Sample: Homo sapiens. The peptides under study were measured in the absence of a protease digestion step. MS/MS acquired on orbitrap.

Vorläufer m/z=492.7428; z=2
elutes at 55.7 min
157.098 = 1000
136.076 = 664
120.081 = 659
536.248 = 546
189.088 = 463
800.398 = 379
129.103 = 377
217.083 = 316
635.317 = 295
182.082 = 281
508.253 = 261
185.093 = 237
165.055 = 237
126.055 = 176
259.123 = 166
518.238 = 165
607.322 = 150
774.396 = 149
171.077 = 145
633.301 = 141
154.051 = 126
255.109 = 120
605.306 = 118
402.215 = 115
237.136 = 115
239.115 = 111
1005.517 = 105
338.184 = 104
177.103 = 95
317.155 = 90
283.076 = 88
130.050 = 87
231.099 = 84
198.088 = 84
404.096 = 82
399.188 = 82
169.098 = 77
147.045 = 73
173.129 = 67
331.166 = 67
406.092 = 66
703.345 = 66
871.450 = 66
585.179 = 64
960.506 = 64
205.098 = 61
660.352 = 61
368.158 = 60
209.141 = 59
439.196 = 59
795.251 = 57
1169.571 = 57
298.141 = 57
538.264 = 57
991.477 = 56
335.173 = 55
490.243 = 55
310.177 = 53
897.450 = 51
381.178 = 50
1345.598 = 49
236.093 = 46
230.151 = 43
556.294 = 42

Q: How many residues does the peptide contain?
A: 9 residues.

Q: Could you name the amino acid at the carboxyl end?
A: Phenylalanine, symbol F.

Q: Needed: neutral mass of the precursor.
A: The value is 983.471 Da, the product of (m/z − 1.00728) and 2.

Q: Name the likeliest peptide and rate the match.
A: SPPAETHVF [0.98]

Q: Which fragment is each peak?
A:
mz,ion
402.215,y3 +HVF
703.345,y6 +AET
800.398,y7 +P
897.450,y8 +P
185.093,b2 +SP
335.173,b4-H2O
157.098,a2
298.141,PAE internal
338.184,THV internal
368.158,ETH internal
399.188,PAET internal
439.196,AETH internal
536.248,PAETH internal
633.301,PPAETH internal
635.317,PAETHV internal
120.081,imm(F)